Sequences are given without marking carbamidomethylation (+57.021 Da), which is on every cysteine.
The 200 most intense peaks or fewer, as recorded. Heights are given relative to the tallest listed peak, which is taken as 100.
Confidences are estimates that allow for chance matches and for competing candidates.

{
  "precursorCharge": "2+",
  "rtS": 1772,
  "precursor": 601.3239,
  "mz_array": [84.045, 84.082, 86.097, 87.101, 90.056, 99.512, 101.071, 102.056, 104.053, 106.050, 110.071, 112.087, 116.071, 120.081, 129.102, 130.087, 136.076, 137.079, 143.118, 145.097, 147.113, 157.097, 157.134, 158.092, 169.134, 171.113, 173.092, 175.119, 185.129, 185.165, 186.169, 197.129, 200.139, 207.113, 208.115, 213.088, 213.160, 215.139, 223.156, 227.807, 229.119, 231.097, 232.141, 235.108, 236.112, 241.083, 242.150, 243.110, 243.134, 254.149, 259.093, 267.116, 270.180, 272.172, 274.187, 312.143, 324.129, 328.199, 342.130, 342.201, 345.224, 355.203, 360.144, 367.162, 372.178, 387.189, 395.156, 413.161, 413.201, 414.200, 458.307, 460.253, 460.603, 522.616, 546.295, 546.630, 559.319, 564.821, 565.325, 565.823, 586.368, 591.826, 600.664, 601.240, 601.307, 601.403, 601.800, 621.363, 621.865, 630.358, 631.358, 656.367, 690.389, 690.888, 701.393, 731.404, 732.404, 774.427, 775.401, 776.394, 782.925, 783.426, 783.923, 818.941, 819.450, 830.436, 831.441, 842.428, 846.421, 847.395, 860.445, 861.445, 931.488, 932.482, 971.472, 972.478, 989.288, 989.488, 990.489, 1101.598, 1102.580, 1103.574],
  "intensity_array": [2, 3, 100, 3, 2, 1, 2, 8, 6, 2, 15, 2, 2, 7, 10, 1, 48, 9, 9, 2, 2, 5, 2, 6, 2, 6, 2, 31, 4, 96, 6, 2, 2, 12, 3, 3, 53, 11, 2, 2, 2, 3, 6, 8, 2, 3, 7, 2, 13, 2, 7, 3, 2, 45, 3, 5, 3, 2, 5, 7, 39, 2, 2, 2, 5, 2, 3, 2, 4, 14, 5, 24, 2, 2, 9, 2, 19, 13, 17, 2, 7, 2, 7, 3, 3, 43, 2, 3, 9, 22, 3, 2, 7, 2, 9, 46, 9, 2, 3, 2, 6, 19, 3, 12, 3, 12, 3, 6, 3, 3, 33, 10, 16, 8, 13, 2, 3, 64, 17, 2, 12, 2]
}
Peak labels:
* 84.05 = imm(E-H2O)
* 86.10 = imm(L/I)
* 87.10 = imm(L/I) 13C
* 102.06 = imm(E)
* 112.09 = imm(R-NH3)
* 143.12 = internal-AV-CO
* 145.10 = internal-TA-CO
* 158.09 = y1-NH3
* 171.11 = internal-AV
* 173.09 = internal-TA
* 175.12 = y1
* 185.17 = a2
* 186.17 = a2 13C
* 213.09 = internal-ET-H2O
* 213.16 = b2
* 215.14 = internal-LE-CO
* 229.12 = internal-DL
* 231.10 = internal-ET
* 232.14 = y2
* 241.08 = internal-EE-H2O
* 243.13 = internal-LE
* 259.09 = internal-EE
* 328.20 = y3-NH3
* 342.20 = b3
* 345.22 = y3
* 372.18 = internal-LEE
* 387.19 = internal-TAVD
* 460.25 = y4
* 559.32 = y5
* 630.36 = y6
* 631.36 = y6 13C
* 731.40 = y7
* 732.40 = y7 13C
* 842.43 = y8-H2O
* 860.45 = y8
* 861.45 = y8 13C
* 971.47 = y9-H2O
* 972.48 = y9-H2O 13C
* 989.49 = y9
* 990.49 = y9 13C
* 1102.58 = y10
* 1103.57 = y10 13C
Top hit: VLEETAVDLGR, near certain
Calculated mass: 1200.6350 Da | Protein: Outer membrane efflux protein (MXAN_7436, Q1CVN2) | Protein positions: 180-190 | Species: Myxococcus xanthus | Precursor neutral mass: 1200.633 Da

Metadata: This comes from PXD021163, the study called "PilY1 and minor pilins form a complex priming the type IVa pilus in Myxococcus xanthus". Sampled organism(s): Myxococcus xanthus DK 1622. The sample: strain: DK1622 derivative. The digestion used trypsin. For these measurements the instrument was Q Exactive.